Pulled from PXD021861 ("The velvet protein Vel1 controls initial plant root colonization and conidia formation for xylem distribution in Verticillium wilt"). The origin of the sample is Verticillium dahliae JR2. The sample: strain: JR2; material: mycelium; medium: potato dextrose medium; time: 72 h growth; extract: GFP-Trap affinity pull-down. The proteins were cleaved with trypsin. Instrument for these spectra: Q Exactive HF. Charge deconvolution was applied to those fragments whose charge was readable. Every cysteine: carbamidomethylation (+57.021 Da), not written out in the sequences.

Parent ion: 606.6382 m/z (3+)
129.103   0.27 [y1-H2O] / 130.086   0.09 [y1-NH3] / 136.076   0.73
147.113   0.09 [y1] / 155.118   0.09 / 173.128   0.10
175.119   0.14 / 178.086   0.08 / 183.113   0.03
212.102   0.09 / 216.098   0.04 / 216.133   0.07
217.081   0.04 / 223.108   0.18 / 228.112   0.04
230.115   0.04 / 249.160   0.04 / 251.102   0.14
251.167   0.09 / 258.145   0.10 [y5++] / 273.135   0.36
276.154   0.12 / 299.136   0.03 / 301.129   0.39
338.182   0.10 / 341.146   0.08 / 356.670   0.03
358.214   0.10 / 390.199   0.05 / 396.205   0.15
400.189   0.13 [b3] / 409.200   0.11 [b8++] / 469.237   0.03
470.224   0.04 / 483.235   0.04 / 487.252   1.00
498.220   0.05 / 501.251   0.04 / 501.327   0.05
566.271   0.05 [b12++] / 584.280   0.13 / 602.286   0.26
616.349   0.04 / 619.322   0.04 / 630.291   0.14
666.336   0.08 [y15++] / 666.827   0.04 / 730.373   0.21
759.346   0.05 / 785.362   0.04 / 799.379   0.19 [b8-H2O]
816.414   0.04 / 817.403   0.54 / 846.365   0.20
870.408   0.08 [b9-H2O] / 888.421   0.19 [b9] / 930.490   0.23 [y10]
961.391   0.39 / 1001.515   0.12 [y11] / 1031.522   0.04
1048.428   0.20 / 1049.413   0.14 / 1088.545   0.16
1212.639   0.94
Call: RDQSATSAAAATTAAAEPK - 90%
Molecular formula: C73H124N24O30; Theoretical neutral mass: 1816.8915 Da; Matched intensity: 17%; Cleavages seen: 7 of 18; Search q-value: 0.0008; From protein: PRELI/MSF1 domain-containing protein (BJF96_g5218, A0AA44WH84); Position in protein: 161-179; Protein's organism: Verticillium dahliae; Stretches of unproven order: R1-Q3, A5-A8, A10-T12, T13-A14, A15-P18